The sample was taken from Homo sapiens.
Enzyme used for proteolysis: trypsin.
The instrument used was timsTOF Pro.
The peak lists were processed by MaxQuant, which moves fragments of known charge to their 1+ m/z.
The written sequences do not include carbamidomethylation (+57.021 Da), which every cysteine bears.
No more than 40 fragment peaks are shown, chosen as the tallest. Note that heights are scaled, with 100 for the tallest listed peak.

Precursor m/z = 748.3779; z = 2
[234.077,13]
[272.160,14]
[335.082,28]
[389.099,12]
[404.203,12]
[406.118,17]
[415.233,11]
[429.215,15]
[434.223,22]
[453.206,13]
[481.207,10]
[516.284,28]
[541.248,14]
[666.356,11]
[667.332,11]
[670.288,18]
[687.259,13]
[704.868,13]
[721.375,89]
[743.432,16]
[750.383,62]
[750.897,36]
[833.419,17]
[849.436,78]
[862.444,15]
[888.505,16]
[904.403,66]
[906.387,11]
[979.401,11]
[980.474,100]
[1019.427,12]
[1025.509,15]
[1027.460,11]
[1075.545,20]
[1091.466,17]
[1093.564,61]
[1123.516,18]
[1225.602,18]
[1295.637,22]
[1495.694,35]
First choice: TVAMLMQSTVESAK
Confidence: 99%
Modifications: none
Formula: C62H110N16O22S2
Precursor error: -0.6 ppm
Matched intensity: 43%
Backbone bonds with an ion: 7 of 13
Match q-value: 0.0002
Neutral mass: 1494.741 Da
Fragment matches: 434.22 [y4] | 721.38 [y7] | 849.44 [y8] | 980.47 [y9] | 1093.56 [y10] | 1295.64 [y12] | 272.16 [b3] | 516.28 [b5] | 1075.55 [y10-H2O]